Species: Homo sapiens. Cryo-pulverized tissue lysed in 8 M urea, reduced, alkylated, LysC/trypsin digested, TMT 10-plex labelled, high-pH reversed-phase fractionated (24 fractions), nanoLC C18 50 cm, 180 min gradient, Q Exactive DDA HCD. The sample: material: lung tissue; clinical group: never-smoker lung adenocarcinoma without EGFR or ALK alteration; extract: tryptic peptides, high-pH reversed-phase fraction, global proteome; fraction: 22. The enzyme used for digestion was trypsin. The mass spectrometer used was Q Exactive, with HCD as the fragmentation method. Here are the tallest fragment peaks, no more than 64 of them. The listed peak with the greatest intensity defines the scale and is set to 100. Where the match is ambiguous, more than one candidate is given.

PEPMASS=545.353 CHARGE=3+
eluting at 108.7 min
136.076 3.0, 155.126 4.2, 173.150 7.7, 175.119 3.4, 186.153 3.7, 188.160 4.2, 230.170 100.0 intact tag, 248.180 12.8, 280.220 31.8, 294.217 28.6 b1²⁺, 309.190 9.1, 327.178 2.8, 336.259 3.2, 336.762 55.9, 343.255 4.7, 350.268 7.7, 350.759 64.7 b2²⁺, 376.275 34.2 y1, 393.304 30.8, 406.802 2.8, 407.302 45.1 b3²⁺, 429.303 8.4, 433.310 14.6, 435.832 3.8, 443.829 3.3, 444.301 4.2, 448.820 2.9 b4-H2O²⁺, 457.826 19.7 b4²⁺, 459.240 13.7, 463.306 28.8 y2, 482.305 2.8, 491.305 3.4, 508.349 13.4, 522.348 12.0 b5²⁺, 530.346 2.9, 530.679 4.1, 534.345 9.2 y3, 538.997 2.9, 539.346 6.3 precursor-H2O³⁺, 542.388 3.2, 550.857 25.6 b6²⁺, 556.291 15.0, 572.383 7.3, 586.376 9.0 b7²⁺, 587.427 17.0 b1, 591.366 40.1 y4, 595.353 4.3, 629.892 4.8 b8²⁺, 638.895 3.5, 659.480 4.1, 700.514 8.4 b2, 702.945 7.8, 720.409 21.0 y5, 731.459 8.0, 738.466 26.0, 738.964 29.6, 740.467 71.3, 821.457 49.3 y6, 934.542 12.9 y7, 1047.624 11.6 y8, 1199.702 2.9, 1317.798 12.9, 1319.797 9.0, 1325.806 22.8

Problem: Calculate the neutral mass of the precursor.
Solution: 1633.037 Da [(m/z − 1.00728) × 3].

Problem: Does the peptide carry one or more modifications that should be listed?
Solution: Yes, as follows: a TMT 6/10/11-plex tag on the N-terminus, a TMT 6/10/11-plex tag on K1 and a TMT 6/10/11-plex tag on K9.

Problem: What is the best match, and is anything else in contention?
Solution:
1. [TMT6plex]-K[TMT6plex]LITEGASK[TMT6plex] - 0.99